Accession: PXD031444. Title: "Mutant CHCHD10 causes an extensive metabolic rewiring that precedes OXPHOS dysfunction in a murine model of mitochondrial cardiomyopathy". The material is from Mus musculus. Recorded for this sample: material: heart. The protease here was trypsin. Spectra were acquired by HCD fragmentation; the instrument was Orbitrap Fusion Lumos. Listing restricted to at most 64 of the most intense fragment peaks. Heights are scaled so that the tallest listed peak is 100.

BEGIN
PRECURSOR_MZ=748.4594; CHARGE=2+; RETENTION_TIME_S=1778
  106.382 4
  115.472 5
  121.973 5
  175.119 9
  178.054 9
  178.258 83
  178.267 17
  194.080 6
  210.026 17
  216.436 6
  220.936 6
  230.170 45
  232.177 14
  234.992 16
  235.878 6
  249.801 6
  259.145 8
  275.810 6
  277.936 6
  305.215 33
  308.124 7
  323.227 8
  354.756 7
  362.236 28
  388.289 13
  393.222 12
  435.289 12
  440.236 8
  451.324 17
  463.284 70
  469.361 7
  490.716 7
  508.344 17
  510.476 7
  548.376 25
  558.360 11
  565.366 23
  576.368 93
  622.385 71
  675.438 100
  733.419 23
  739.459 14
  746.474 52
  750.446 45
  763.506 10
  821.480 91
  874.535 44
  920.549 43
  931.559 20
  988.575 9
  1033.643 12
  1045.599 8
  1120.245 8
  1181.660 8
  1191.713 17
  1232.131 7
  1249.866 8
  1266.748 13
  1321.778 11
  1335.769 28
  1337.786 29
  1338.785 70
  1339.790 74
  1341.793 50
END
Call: [+304.2071]-GTIVAQGGGK[+304.2071]
P(correct): 99%
Modified residues: a TMTpro tag on the N-terminus and a TMTpro tag on K10; Theoretical neutral mass: 1494.9015 Da; Precursor error: +1.8 ppm; Bonds covered: 9 of 9; Taxon: Mus musculus; Measured neutral mass: 1494.904 Da
Interpreted peaks: 305.215 [whole tag], 362.236 [b1], 435.289 [a2], 451.324 [y1], 463.284 [b2], 508.344 [y2], 548.376 [a3], 558.360 [b3-H2O], 565.366 [y3], 576.368 [b3], 622.385 [y4], 675.438 [b4], 733.419 [y5-NH3], 739.459 [prec-H2O^2], 746.474 [b5], 750.446 [y5], 821.480 [y6], 874.535 [b6], 920.549 [y7], 931.559 [b7], 988.575 [b8], 1033.643 [y8], 1045.599 [b9]